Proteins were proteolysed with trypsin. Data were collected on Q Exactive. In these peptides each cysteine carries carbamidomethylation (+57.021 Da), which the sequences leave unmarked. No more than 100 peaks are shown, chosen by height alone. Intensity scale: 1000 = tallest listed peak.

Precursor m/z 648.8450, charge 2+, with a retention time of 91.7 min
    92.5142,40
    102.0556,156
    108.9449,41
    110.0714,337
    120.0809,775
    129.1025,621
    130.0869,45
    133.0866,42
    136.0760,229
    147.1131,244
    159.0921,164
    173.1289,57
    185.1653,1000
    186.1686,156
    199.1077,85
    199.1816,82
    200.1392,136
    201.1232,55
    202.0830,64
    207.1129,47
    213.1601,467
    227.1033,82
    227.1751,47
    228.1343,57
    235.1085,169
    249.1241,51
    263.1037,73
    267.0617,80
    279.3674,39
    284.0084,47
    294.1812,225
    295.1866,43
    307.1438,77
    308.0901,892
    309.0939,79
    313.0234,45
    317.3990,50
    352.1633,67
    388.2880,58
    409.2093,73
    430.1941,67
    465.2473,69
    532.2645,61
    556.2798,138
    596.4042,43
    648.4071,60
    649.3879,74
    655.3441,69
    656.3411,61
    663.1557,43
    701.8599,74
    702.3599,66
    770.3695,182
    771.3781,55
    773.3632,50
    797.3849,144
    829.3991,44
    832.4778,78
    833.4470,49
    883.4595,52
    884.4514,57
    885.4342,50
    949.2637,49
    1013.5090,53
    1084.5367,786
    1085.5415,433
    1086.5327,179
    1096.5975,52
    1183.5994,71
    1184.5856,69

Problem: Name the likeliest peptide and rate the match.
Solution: IVSNLDVFDFK
Certainty: very high, 99%
Close rivals: none in contention

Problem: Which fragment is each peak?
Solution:
m/z 185.1653: a2
m/z 1084.5367: y9
m/z 120.0809: immonium F
m/z 129.1025: y1-H2O
m/z 213.1601: b2
m/z 1085.5415: y9 13C
m/z 147.1131: y1
m/z 294.1812: y2
m/z 770.3695: y6
m/z 235.1085: int. FD-CO
m/z 186.1686: a2 13C
m/z 556.2798: y4
m/z 200.1392: int. NL-CO
m/z 263.1037: int. FD
m/z 409.2093: y3
m/z 1183.5994: y10
m/z 655.3441: y5
m/z 430.1941: int. SNLD
m/z 202.0830: int. SN
m/z 228.1343: int. NL
m/z 771.3781: y6 13C
m/z 883.4595: y7
m/z 130.0869: y1-NH3
m/z 295.1866: y2 13C

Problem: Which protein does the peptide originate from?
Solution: Aldo-keto reductase, putative (IscW_ISCW002128, B7PCN1, Ixodes scapularis), residues 271 to 281.

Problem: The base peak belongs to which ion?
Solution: The peak at m/z 185.1653 comes from a2, that is, the first 2 residues (IV), charge 1+, minus CO.

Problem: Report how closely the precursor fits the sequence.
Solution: The theoretical m/z is 648.8454, which gives an error of -0.5 ppm.

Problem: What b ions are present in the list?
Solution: b2.